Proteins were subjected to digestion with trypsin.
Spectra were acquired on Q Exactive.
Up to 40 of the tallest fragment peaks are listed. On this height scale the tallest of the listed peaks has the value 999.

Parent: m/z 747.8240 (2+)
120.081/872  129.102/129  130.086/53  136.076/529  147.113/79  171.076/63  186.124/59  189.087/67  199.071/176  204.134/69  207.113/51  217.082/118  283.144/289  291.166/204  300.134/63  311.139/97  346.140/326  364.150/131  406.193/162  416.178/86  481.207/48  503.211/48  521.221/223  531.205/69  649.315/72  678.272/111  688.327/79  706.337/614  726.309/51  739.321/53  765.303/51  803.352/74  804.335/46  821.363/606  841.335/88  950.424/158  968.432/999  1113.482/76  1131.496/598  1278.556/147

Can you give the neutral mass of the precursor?
Result 1493.633 Da; calc: (m/z − 1.00728) × 2.

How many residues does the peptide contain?
The peptide has 13 residues.

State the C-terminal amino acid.
The residue is lysine (K).

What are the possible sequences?
ESFYFDGKDDSGK
Match probability: 99%
Not ruled out: none close

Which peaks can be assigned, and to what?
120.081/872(imm. F)  129.102/129(y1-H2O+)  130.086/53(y1-NH3+)  136.076/529(imm. Y)  147.113/79(y1+)  171.076/63(?)  186.124/59(y2-H2O+)  189.087/67(a2+)  199.071/176(b2-H2O+)  204.134/69(y2+)  207.113/51(?)  217.082/118(b2+)  283.144/289(internal-FY-CO)  291.166/204(y3+)  300.134/63(?)  311.139/97(internal-FY)  346.140/326(b3-H2O+)  364.150/131(b3+)  406.193/162(y4+)  416.178/86(internal-DGKD)  481.207/48(?)  503.211/48(y5-H2O+)  521.221/223(y5+)  531.205/69(?)  649.315/72(y6+)  678.272/111(?)  688.327/79(y7-H2O+)  706.337/614(y7+)  726.309/51(?)  739.321/53(?)  765.303/51(?)  803.352/74(y8-H2O+)  804.335/46(y8-NH3+)  821.363/606(y8+)  841.335/88(?)  950.424/158(y9-H2O+)  968.432/999(y9+)  1113.482/76(y10-H2O+)  1131.496/598(y10+)  1278.556/147(y11+)

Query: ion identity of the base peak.
The ion at m/z 968.432 is y9+, corresponding to the last 9 residues (FDGKDDSGK), charge 1+.